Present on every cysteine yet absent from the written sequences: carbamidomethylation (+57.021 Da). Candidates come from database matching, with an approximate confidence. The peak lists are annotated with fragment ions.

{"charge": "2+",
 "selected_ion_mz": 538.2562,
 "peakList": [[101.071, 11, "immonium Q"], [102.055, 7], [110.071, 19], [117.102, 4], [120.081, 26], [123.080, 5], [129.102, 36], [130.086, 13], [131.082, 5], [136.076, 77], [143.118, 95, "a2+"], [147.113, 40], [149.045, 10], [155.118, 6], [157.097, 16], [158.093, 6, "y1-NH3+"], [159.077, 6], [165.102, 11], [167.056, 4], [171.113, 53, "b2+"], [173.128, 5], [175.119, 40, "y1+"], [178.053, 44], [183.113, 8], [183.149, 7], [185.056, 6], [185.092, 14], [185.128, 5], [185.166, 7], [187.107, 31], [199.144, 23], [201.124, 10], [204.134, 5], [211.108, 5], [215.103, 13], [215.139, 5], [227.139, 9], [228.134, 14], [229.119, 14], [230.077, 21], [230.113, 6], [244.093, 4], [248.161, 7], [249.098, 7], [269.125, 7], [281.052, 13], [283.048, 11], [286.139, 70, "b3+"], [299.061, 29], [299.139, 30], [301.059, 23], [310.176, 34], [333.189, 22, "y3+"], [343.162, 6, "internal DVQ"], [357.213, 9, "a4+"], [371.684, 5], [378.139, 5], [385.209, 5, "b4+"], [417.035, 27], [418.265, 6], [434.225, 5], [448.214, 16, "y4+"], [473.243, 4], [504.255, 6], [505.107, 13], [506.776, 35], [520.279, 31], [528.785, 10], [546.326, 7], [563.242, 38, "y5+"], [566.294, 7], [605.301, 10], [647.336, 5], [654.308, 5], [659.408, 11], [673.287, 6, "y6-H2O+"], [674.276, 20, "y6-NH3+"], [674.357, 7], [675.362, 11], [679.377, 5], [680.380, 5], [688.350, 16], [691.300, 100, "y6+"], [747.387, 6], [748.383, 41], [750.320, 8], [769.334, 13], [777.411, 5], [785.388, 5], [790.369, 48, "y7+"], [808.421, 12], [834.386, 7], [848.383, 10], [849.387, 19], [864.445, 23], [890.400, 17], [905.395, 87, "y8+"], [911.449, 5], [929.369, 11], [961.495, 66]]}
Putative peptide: GLDVQDDGTR 0.99
Mods: none; Elemental formula: C42H70N14O19; Error: +3.4 ppm; Explained intensity: 35%; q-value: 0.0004; Order not fixed by the main ion series: G1-L2, G8-T9

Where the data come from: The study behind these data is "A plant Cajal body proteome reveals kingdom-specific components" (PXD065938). Sample source (organism): Nicotiana benthamiana. The sample: material: leaf nuclear fractions and isolated Cajal bodies; extract: fluorescence-activated sorted nuclei and particles, crosslink reversed; method: label-free, Orbitrap Exploris 480, top20 HCD; pooled peak list. Digestion enzyme: trypsin. Fragment peaks have been charge-reduced to 1+ wherever their charge could be determined.